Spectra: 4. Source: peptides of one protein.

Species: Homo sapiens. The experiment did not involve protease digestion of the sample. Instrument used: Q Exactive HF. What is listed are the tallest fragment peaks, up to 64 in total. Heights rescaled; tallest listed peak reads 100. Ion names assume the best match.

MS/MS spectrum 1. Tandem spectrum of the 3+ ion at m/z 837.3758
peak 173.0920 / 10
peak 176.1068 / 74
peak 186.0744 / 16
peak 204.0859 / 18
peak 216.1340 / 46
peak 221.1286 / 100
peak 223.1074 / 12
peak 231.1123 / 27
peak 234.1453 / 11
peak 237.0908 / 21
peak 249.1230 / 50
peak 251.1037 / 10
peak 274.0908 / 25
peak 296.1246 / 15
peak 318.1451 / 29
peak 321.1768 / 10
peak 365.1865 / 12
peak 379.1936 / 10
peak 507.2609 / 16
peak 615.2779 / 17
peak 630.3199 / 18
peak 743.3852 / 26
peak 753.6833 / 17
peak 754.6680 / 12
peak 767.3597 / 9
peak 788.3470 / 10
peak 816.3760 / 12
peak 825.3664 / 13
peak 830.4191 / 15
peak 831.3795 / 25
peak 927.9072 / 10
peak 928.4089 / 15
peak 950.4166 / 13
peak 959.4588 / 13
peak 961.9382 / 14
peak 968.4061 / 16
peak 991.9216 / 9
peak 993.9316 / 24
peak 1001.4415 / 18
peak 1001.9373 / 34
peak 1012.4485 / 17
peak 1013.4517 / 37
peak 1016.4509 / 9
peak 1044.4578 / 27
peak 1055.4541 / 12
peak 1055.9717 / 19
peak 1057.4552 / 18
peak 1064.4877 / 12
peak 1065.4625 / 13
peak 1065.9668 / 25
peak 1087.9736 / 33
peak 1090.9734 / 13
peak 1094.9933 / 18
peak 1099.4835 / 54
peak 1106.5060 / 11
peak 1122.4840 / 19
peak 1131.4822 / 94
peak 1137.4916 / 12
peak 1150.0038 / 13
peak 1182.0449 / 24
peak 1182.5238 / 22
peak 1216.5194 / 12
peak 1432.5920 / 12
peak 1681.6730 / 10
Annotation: 237.0908 [y2] | 365.1865 [y3] | 615.2779 [y5] | 743.3852 [y6] | 830.4191 [y7] | 959.4588 [y8] | 1106.5060 [y9] | 950.4166 [y16^2] | 993.9316 [y17^2] | 1087.9736 [y19^2] | 1131.4822 [y20^2] | 754.6680 [y20^3] | 1182.0449 [y21^2] | 788.3470 [y21^3] | 249.1230 [b2] | 1044.4578 [b9] | 1216.5194 [b11] | 991.9216 [b18^2] | 1137.4916 [b20^2] | 173.0920 [y2-CH4SO] | 961.9382 [y17-CH4SO^2] | 1055.9717 [y19-CH4SO^2] | 1099.4835 [y20-CH4SO^2] | 1122.4840 [y20-H2O^2] | 231.1123 [b2-H2O] | 318.1451 [b3-H2O] | 767.3597 [b14-H2O^2] | 1064.4877 [b19-H2O^2] | 221.1286 [a2] | 831.3795 [p-H2O^3] | 216.1340 [int(SK)] | 223.1074 [int(SY-CO)] | 251.1037 [int(SY)] | 379.1936 [int(KSY)]
Interpretation: FTSSTSYNRGDSTFESKSYKM(ox)A, 0.99

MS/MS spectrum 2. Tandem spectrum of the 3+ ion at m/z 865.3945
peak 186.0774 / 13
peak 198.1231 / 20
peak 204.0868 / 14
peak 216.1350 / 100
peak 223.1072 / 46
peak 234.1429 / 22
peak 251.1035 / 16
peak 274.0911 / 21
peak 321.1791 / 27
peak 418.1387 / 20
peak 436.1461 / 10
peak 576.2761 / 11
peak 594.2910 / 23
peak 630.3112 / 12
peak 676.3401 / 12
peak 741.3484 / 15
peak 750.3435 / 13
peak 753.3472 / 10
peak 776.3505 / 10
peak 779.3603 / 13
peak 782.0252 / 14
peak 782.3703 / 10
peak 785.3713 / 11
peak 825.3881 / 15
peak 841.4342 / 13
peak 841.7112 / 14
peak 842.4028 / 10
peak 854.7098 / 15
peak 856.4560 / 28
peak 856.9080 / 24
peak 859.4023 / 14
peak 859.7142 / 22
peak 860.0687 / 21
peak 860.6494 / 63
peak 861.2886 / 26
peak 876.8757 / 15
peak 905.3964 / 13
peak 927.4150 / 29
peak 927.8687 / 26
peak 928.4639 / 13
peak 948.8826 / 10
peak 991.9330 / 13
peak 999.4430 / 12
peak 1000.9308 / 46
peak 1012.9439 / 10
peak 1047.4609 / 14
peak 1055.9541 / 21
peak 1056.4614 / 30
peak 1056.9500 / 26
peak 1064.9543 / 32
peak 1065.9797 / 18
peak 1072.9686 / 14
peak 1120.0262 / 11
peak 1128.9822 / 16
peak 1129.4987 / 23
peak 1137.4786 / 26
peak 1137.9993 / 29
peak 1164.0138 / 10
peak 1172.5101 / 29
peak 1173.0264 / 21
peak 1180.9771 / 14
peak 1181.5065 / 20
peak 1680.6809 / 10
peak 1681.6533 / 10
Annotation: 234.1429 [y2] | 321.1791 [y3] | 785.3713 [y7] | 876.8757 [y16^2] | 927.4150 [y17^2] | 1000.9308 [y18^2] | 1064.9543 [y19^2] | 1128.9822 [y20^2] | 1172.5101 [y21^2] | 782.0252 [y21^3] | 251.1035 [b2] | 594.2910 [b5] | 741.3484 [b6] | 842.4028 [b7] | 905.3964 [b16^2] | 948.8826 [b17^2] | 999.4430 [b18^2] | 1072.9686 [b19^2] | 1137.4786 [b20^2] | 1180.9771 [b21^2] | 216.1350 [y2-H2O] | 991.9330 [y18-H2O^2] | 1055.9541 [y19-H2O^2] | 1056.4614 [y19-NH3^2] | 1120.0262 [y20-H2O^2] | 1164.0138 [y21-NH3^2] | 576.2761 [b5-H2O] | 825.3881 [b7-NH3] | 223.1072 [a2] | 859.4023 [p-H2O^3] | 859.7142 [p-NH3^3] | 782.3703 [y21^3 13C] | 1056.9500 [y19-NH3^2 13C] | 1129.4987 [y20^2 13C] | 1137.9993 [b20^2 13C] | 1173.0264 [y21^2 13C]
Interpretation: SYSKQFTSSTSYNRGDSTFESKS, 0.99

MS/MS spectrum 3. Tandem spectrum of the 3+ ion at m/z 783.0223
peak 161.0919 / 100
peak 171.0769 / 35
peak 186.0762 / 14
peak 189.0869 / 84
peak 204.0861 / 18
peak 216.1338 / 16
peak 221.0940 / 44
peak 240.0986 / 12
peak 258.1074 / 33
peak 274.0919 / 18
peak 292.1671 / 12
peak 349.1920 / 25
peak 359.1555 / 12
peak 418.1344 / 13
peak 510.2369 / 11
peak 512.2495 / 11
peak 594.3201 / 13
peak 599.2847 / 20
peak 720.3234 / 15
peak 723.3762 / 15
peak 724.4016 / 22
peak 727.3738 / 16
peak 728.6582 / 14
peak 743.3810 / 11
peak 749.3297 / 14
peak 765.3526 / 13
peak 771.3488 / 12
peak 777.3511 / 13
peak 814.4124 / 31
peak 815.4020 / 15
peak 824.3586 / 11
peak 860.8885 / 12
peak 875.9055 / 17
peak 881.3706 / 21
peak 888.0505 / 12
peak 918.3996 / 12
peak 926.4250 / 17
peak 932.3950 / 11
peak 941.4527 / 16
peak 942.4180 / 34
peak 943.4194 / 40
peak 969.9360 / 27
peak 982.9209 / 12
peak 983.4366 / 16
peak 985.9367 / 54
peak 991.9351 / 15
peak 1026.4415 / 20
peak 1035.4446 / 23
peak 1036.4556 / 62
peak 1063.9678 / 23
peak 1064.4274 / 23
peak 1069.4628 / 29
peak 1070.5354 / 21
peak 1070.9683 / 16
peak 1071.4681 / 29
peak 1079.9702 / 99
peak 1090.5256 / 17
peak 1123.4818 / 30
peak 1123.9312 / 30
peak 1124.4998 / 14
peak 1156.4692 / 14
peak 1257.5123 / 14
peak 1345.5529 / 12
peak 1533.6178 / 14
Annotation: 221.0940 [y2] | 349.1920 [y3] | 512.2495 [y4] | 599.2847 [y5] | 727.3738 [y6] | 814.4124 [y7] | 943.4194 [y8] | 1090.5256 [y9] | 860.8885 [y15^2] | 942.4180 [y16^2] | 985.9367 [y17^2] | 1036.4556 [y18^2] | 1079.9702 [y19^2] | 720.3234 [y19^3] | 1123.4818 [y20^2] | 749.3297 [y20^3] | 189.0869 [b2] | 1069.4628 [b10] | 1156.4692 [b11] | 1257.5123 [b12] | 1533.6178 [b14] | 918.3996 [b17^2] | 1063.9678 [b19^2] | 926.4250 [y8-NH3] | 1070.9683 [y19-H2O^2] | 1071.4681 [y19-NH3^2] | 171.0769 [b2-H2O] | 258.1074 [b3-H2O] | 359.1555 [b4-H2O] | 161.0919 [a2] | 777.3511 [p-NH3^3] | 216.1338 [int(SK)] | 292.1671 [int(YK)] | 510.2369 [int(SYKM)] | 815.4020 [y7 13C]
Interpretation: TSSTSYNRGDSTFESKSYKMA, 0.99

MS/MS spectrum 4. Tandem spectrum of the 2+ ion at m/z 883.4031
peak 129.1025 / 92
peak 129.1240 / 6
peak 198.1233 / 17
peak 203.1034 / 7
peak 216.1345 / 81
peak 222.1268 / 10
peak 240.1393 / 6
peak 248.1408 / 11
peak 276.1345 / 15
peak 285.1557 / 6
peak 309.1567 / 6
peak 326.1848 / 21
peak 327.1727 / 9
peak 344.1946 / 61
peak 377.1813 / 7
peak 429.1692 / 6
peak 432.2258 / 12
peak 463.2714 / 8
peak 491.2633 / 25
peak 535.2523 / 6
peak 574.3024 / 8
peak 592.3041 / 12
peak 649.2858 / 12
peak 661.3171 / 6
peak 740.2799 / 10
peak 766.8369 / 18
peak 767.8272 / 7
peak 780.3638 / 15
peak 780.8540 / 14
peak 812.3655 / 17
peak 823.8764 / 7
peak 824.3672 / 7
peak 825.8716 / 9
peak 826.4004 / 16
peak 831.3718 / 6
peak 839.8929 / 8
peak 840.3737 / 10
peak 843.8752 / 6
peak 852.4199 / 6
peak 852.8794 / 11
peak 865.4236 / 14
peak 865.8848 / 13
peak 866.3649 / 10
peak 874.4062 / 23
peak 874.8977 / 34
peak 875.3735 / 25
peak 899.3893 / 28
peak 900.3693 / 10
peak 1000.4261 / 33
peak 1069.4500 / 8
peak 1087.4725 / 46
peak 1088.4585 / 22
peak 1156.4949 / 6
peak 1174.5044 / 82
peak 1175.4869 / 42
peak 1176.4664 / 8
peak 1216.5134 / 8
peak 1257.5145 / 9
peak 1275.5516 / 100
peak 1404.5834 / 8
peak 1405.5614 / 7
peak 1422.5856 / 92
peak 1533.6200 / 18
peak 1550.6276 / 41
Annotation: 535.2523 [y5] | 649.2858 [y6] | 812.3655 [y7] | 899.3893 [y8] | 1000.4261 [y9] | 1087.4725 [y10] | 1174.5044 [y11] | 1275.5516 [y12] | 839.8929 [y15^2] | 216.1345 [b2] | 344.1946 [b3] | 491.2633 [b4] | 592.3041 [b5] | 780.3638 [b14^2] | 823.8764 [b15^2] | 1069.4500 [y10-H2O] | 1156.4949 [y11-H2O] | 1257.5145 [y12-H2O] | 1404.5834 [y13-H2O] | 766.8369 [y14-H2O^2] | 831.3718 [y15-NH3^2] | 198.1233 [b2-H2O] | 326.1848 [b3-H2O] | 327.1727 [b3-NH3] | 574.3024 [b5-H2O] | 463.2714 [a4] | 874.4062 [p-H2O^2] | 874.8977 [p-NH3^2] | 248.1408 [int(QF-CO)] | 276.1345 [int(QF)] | 377.1813 [int(QFT)] | 780.8540 [b14^2 13C] | 824.3672 [b15^2 13C] | 1088.4585 [y10 13C]
Interpretation: SKQFTSSTSYNRGDST, 0.99

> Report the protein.
Fibrinogen alpha chain (FGA, P02671).

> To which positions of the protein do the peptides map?
SYSKQFTSSTSYNRGDSTFESKS (578-600), SKQFTSSTSYNRGDST (580-595), FTSSTSYNRGDSTFESKSYKMA (583-604), TSSTSYNRGDSTFESKSYKMA (584-604).

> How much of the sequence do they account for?
In residues: 27 of 866, or 3%.